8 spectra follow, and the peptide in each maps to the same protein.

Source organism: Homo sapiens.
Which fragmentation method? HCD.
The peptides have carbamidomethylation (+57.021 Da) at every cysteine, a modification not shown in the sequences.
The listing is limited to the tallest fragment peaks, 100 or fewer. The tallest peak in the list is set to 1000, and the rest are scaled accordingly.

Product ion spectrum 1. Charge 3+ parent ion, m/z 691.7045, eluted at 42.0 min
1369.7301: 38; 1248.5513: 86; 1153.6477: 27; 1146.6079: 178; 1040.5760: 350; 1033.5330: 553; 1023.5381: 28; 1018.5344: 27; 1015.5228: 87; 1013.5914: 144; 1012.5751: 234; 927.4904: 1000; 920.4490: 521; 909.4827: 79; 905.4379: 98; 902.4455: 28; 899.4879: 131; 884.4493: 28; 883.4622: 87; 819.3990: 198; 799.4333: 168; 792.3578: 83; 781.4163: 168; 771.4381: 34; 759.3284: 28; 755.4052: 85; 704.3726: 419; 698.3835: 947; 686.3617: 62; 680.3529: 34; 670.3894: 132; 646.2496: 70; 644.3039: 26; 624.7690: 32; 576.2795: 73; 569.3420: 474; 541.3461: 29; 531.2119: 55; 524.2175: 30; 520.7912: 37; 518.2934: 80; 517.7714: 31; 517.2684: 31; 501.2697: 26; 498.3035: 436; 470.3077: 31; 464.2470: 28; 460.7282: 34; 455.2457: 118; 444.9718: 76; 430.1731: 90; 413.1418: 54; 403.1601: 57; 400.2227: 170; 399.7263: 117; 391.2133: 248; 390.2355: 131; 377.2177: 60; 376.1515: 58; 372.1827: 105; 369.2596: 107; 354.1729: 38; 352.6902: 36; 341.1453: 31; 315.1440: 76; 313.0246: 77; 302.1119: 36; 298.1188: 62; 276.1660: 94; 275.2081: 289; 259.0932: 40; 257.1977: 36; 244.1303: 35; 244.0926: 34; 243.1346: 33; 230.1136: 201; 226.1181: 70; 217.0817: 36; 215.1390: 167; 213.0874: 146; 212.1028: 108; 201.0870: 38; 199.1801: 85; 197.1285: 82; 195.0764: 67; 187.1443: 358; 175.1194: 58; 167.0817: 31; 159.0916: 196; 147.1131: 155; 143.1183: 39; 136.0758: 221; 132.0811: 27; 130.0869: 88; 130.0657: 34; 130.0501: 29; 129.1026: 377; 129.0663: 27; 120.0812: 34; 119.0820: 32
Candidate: RVLEAETQILTDWQDKK - 99%
Matched peaks: 927.4904 is b8 | 698.3835 is b6 | 1033.5330 is y8 | 920.4490 is y7 | 569.3420 is b5 | 498.3035 is b4 | 704.3726 is y5 | 129.1026 is y1-H2O | 187.1443 is int. LT-CO | 1040.5760 is b9 | 275.2081 is y2 | 391.2133 is b7-H2O²⁺ | 1012.5751 is a9 | 230.1136 is int. TQ | 819.3990 is y6 | 159.0916 is immonium W | 1146.6079 is y9 | 400.2227 is b7²⁺ | 781.4163 is b7-H2O | 799.4333 is b7 | 215.1390 is int. LT | 147.1131 is y1 | 670.3894 is a6 | 390.2355 is y3 | 455.2457 is b8-H2O²⁺ | 212.1028 is int. TQ-H2O | 369.2596 is b3 | 276.1660 is b5-H2O²⁺ | 430.1731 is int. DWQ | 130.0869 is y1-NH3 | 1015.5228 is y8-H2O | 197.1285 is int. LT-H2O | 518.2934 is y4 | 315.1440 is int. WQ | 686.3617 is y5-H2O | 403.1601 is int. TDW | 201.0870 is int. EA | 1369.7301 is b12 | 520.7912 is b9²⁺ | 257.1977 is y2-H2O | 302.1119 is int. DW | 217.0817 is int. TD | 352.6902 is y5²⁺ | 244.1303 is int. DK | 460.7282 is y7²⁺ | 771.4381 is a7 | 244.0926 is int. QD | 243.1346 is int. LE | 517.7714 is y8²⁺ isotope | 470.3077 is a4 | 517.2684 is y8²⁺ | 541.3461 is a5 | 464.2470 is b8²⁺ | 902.4455 is y7-H2O | 501.2697 is y4-NH3

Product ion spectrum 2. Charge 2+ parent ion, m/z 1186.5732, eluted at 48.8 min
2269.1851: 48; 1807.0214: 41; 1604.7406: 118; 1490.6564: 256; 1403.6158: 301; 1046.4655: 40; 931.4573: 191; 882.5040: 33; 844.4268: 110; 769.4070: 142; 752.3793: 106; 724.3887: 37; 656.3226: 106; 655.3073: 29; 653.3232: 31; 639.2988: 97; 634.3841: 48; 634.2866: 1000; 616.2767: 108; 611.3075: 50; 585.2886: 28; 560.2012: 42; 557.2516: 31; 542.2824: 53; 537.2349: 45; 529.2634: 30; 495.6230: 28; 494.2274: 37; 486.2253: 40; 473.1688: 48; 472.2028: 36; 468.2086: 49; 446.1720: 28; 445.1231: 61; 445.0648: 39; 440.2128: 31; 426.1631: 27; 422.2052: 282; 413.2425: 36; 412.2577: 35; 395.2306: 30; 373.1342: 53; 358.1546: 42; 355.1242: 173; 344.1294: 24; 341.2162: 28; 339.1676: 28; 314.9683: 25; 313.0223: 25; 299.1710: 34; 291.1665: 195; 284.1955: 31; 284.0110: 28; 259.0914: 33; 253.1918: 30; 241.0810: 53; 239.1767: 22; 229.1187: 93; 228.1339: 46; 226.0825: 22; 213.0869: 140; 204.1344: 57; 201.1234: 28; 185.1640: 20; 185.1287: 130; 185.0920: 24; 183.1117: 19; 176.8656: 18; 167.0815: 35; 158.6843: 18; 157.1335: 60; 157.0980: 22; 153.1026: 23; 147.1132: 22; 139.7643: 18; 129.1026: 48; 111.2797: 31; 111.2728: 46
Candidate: ALVEENIISPMEDSPIPDMSGK - 99%
Matched peaks: 634.2866 is y6 | 1403.6158 is y13 | 422.2052 is y4 | 1490.6564 is y14 | 291.1665 is y3 | 931.4573 is y9 | 355.1242 is int. EEN-H2O | 769.4070 is b7 | 213.0869 is int. PD | 185.1287 is b2 | 844.4268 is y8 | 616.2767 is y6-H2O | 752.3793 is b7-NH3 | 656.3226 is b6 | 639.2988 is b6-NH3 | 229.1187 is int. VE | 157.1335 is a2 | 204.1344 is y2 | 542.2824 is b5 | 373.1342 is int. EEN | 241.0810 is int. EE-H2O | 473.1688 is int. PMED | 129.1026 is y1-H2O | 228.1339 is int. NI | 537.2349 is y5 | 560.2012 is int. PMEDS | 1046.4655 is y10 | 413.2425 is b4 | 472.2028 is int. VEEN | 167.0815 is int. SP-H2O | 259.0914 is int. EE | 882.5040 is b8 | 284.1955 is b3 | 395.2306 is b4-H2O | 341.2162 is int. NII | 201.1234 is int. IS | 344.1294 is int. PDM | 185.0920 is int. SP | 157.0980 is int. SP-CO | 147.1132 is y1 | 183.1117 is int. IS-H2O

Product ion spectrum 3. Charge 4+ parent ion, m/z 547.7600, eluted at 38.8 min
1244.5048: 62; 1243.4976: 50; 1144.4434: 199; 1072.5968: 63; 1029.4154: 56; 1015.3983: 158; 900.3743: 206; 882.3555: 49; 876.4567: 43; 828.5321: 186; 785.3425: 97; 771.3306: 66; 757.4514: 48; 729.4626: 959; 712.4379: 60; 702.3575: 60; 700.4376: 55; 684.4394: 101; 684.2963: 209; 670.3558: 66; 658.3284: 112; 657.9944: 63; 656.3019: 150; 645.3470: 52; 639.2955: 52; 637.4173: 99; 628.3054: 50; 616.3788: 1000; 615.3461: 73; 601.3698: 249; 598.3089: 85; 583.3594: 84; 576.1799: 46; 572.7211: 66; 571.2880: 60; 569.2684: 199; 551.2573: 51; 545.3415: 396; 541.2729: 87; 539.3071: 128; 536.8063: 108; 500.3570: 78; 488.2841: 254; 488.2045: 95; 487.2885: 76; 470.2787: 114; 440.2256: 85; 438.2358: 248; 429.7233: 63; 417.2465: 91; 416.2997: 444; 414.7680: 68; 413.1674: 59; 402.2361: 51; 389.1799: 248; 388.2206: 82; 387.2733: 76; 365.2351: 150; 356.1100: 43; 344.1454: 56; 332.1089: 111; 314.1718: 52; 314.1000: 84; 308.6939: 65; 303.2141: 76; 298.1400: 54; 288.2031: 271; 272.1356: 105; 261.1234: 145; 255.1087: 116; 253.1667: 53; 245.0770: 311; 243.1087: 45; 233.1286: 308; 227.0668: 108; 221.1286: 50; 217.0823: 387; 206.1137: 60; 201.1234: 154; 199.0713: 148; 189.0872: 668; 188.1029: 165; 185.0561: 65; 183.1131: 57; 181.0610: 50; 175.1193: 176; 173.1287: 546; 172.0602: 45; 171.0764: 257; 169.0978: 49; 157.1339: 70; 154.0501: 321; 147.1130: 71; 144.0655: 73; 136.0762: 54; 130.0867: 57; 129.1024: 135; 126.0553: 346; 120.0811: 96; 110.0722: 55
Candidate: SEDRPAEDSEDEVLAELRK - 90%
Matched peaks: 616.3788 is y5 | 729.4626 is y6 | 189.0872 is a2 | 416.2997 is y3 | 545.3415 is y4 | 217.0823 is b2 | 245.0770 is int. ED | 900.3743 is b8 | 828.5321 is y7 | 656.3019 is b6 | 365.2351 is y6²⁺ | 199.0713 is b2-H2O | 129.1024 is y1-H2O | 658.3284 is y17³⁺ isotope | 332.1089 is b3 | 227.0668 is int. ED-H2O | 536.8063 is y9²⁺ | 272.1356 is int. DR | 785.3425 is b7 | 488.2045 is b4 | 440.2256 is int. DRPA | 314.1000 is b3-H2O | 303.2141 is y2 | 147.1130 is y1 | 414.7680 is y7²⁺ | 308.6939 is y5²⁺ | 1072.5968 is y9 | 657.9944 is y17³⁺ | 702.3575 is y12²⁺ | 712.4379 is y6-NH3 | 413.1674 is int. PAED | 130.0867 is y1-NH3 | 344.1454 is int. DEV | 298.1400 is int. PAE | 314.1718 is int. LAE | 628.3054 is a6 | 882.3555 is b8-H2O | 169.0978 is int. PA

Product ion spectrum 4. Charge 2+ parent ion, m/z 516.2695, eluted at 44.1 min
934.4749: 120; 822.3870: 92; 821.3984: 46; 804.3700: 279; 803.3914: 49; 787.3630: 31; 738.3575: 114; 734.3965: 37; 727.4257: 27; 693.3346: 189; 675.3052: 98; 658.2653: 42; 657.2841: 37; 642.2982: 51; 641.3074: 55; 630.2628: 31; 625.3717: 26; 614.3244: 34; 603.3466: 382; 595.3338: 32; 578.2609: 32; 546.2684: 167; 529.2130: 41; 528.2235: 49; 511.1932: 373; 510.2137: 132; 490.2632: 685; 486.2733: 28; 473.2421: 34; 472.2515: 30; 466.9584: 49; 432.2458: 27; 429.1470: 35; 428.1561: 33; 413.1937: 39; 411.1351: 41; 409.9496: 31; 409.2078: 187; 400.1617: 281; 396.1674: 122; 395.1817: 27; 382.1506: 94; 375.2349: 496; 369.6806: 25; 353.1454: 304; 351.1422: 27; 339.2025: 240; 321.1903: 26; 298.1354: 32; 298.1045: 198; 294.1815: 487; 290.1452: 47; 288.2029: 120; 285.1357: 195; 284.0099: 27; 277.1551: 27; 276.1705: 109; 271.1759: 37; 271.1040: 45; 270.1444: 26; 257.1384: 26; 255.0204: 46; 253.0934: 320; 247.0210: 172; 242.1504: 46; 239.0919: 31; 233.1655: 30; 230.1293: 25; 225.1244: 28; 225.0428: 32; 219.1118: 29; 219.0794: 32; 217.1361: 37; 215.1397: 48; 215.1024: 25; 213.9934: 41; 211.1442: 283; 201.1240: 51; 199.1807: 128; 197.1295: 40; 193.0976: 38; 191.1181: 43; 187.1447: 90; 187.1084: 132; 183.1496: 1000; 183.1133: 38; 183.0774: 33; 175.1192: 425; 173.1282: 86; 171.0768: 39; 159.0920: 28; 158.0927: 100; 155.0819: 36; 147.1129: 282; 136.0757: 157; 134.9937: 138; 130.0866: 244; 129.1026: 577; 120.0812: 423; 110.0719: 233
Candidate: PLQFHDFK - 99%
Matched peaks: 183.1496 is a2 | 129.1026 is y1-H2O | 294.1815 is y2 | 120.0812 is immonium F | 211.1442 is b2 | 147.1129 is y1 | 400.1617 is int. FHD | 804.3700 is y6-NH3 | 130.0866 is y1-NH3 | 339.2025 is b3 | 110.0719 is immonium H | 693.3346 is y5 | 409.2078 is y3 | 546.2684 is y4 | 934.4749 is y7 | 738.3575 is b6 | 276.1705 is y2-H2O | 803.3914 is y6-H2O | 528.2235 is int. QFHD | 821.3984 is y6 | 413.1937 is int. QFH | 486.2733 is b4 | 277.1551 is y2-NH3 | 321.1903 is b3-H2O | 369.6806 is b6²⁺

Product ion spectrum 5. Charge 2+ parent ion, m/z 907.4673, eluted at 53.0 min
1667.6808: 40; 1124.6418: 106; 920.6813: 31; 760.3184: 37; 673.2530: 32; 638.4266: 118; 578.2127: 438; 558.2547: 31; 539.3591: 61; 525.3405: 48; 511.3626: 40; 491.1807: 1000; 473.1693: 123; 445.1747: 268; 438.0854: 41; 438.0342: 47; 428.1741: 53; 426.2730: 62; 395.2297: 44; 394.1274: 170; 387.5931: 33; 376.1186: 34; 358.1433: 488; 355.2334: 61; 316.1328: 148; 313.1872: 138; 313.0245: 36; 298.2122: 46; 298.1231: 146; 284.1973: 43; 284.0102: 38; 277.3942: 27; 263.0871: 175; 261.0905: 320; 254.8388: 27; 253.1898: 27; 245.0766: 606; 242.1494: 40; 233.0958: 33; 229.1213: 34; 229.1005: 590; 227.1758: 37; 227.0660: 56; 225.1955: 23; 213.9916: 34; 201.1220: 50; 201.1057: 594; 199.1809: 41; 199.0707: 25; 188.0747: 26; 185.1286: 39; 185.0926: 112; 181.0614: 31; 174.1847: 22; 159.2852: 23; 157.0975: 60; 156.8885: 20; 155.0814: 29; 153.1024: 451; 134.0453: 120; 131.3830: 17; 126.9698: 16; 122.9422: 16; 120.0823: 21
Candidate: LLQALVEENIISPMED - 99%
Matched peaks: 491.1807 is y4 | 245.0766 is y2-H2O | 358.1433 is int. PME | 578.2127 is y5 | 445.1747 is int. SPME | 263.0871 is y2 | 394.1274 is y3 | 316.1328 is int. SPM | 298.1231 is int. SPM-H2O | 313.1872 is int. LQA | 473.1693 is y4-H2O | 134.0453 is y1 | 638.4266 is b6 | 426.2730 is b4 | 539.3591 is b5 | 355.2334 is b3 | 284.1973 is int. ALV | 199.1809 is a2 | 511.3626 is a5 | 227.1758 is b2 | 376.1186 is y3-H2O

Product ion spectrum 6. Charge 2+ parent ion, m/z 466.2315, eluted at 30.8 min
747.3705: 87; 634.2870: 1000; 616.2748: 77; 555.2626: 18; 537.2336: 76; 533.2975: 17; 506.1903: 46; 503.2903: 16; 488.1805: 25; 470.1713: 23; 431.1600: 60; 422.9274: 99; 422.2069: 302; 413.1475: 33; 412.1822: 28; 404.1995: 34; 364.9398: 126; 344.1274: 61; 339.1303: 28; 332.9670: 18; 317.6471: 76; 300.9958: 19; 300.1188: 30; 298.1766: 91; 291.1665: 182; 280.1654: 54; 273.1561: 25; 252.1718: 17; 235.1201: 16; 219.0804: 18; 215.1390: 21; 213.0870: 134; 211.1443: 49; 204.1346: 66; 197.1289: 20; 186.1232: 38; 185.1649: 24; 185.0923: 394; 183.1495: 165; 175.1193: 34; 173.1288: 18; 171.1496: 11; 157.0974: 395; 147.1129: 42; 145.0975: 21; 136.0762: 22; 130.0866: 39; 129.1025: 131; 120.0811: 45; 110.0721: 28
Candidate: SPIPDMSGK - 99%
Matched peaks: 634.2870 is y6 | 157.0974 is a2 | 185.0923 is b2 | 422.2069 is y4 | 291.1665 is y3 | 183.1495 is int. PI-CO | 213.0870 is int. PD | 129.1025 is y1-H2O | 298.1766 is b3 | 747.3705 is y7 | 616.2748 is y6-H2O | 317.6471 is y6²⁺ | 537.2336 is y5 | 204.1346 is y2 | 344.1274 is int. PDM | 431.1600 is int. PDMS | 280.1654 is b3-H2O | 211.1443 is int. PI | 147.1129 is y1 | 130.0866 is y1-NH3 | 186.1232 is y2-H2O | 404.1995 is y4-H2O | 273.1561 is y3-H2O | 488.1805 is int. PDMSG | 219.0804 is int. MS

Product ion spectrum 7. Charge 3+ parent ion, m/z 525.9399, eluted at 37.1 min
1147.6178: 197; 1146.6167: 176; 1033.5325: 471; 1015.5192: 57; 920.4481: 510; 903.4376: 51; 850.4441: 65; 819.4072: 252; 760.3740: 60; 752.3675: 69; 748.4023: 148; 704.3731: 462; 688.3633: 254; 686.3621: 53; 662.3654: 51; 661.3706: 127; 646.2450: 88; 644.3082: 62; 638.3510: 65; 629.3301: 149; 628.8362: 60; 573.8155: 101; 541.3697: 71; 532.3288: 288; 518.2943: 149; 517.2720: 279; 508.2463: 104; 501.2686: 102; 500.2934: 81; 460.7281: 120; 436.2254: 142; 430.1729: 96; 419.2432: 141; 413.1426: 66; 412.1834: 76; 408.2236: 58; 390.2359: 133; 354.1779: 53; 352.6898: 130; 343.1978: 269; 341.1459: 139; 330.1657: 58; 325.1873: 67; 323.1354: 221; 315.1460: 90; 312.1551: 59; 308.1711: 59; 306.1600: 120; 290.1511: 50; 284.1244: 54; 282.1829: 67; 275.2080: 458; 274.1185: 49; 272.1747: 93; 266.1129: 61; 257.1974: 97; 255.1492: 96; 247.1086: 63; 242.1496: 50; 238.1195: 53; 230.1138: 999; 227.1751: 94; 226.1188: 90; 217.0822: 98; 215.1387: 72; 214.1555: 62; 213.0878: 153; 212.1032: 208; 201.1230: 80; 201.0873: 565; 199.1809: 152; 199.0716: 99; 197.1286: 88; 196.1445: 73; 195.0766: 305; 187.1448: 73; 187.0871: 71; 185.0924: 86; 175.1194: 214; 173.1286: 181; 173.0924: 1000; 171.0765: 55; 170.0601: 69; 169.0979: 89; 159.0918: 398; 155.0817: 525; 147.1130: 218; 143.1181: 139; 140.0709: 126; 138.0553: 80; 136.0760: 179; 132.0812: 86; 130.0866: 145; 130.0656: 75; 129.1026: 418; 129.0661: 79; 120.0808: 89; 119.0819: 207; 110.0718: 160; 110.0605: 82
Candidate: AETQILTDWQDKK - 99%
Matched peaks: 173.0924 is a2 | 230.1138 is int. TQ | 201.0873 is b2 | 920.4481 is y7 | 1033.5325 is y8 | 704.3731 is y5 | 275.2080 is y2 | 129.1026 is y1-H2O | 159.0918 is immonium W | 517.2720 is y8²⁺ | 343.1978 is int. TQI | 688.3633 is y11²⁺ | 819.4072 is y6 | 147.1130 is y1 | 212.1032 is int. TQ-H2O | 1147.6178 is y9 isotope | 1146.6167 is y9 | 199.1809 is int. IL-CO | 629.3301 is y10-NH3²⁺ | 518.2943 is y4 | 130.0866 is y1-NH3 | 390.2359 is y3 | 352.6898 is y5²⁺ | 460.7281 is y7²⁺ | 501.2686 is y4-NH3 | 573.8155 is y9²⁺ | 199.0716 is int. TD-H2O | 217.0822 is int. TD | 257.1974 is y2-H2O | 430.1729 is int. DWQ | 227.1751 is int. IL | 315.1460 is int. WQ | 197.1286 is int. LT-H2O | 412.1834 is b4-H2O | 187.1448 is int. LT-CO | 215.1387 is int. LT | 325.1873 is int. TQI-H2O | 638.3510 is b6-H2O | 214.1555 is int. QI-CO | 628.8362 is y10-H2O²⁺ | 312.1551 is int. LTD-H2O | 330.1657 is int. LTD | 1015.5192 is y8-H2O | 284.1244 is b3-H2O | 686.3621 is y5-H2O | 242.1496 is int. QI

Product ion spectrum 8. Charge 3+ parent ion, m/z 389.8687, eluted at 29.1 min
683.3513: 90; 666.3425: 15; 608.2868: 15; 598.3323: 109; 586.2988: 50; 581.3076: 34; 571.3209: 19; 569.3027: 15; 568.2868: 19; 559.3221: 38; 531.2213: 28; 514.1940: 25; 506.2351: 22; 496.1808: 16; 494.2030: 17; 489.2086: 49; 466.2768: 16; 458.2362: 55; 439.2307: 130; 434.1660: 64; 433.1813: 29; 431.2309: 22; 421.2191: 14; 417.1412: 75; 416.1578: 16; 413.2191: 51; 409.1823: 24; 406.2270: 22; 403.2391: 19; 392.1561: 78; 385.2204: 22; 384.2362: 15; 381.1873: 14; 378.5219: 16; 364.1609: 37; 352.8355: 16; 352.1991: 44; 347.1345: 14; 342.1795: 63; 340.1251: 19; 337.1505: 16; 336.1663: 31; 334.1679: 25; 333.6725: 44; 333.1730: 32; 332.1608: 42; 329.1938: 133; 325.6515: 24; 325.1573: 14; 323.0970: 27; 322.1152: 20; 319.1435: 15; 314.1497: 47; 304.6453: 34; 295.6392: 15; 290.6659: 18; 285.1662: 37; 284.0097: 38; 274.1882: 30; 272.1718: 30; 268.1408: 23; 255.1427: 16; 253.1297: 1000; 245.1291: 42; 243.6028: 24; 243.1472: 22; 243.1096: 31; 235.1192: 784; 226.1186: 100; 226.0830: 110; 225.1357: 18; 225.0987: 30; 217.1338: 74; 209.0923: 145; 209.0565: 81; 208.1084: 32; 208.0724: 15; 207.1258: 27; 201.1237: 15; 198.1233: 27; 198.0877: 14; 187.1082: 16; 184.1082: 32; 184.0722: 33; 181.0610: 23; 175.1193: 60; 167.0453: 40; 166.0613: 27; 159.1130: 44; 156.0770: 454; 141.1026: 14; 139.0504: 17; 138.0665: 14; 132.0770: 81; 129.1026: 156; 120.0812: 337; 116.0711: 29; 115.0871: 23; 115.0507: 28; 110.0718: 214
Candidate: NQNKPFSVPH - 99%
Matched peaks: 253.1297 is y2 | 235.1192 is y2-H2O | 156.0770 is y1 | 120.0812 is immonium F | 110.0718 is immonium H | 439.2307 is y4 | 226.0830 is b2-NH3 | 683.3513 is y6 | 217.1338 is int. PF-CO | 342.1795 is y6²⁺ | 458.2362 is b8²⁺ | 586.2988 is y5 | 314.1497 is int. PFS-H2O | 352.1991 is y3 | 159.1130 is int. SV-CO | 332.1608 is int. PFS | 245.1291 is int. PF | 333.1730 is y6-H2O²⁺ | 243.1096 is b2 | 225.0987 is b2-H2O | 431.2309 is int. PFSV | 243.1472 is int. NK | 406.2270 is y7²⁺ | 568.2868 is y5-H2O | 340.1251 is b3-NH3 | 187.1082 is int. SV | 138.0665 is y1-H2O | 421.2191 is y4-H2O

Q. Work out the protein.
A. Transcriptional adapter 3 (TADA3, O75528).

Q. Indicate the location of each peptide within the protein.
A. PLQFHDFK (8-15), RVLEAETQILTDWQDKK (62-78), AETQILTDWQDKK (66-78), LLQALVEENIISPMED (264-279), ALVEENIISPMEDSPIPDMSGK (267-288), SPIPDMSGK (280-288), NQNKPFSVPH (301-310), SEDRPAEDSEDEVLAELRK (330-348).

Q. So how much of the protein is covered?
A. In residues: 79 of 432, or 18%.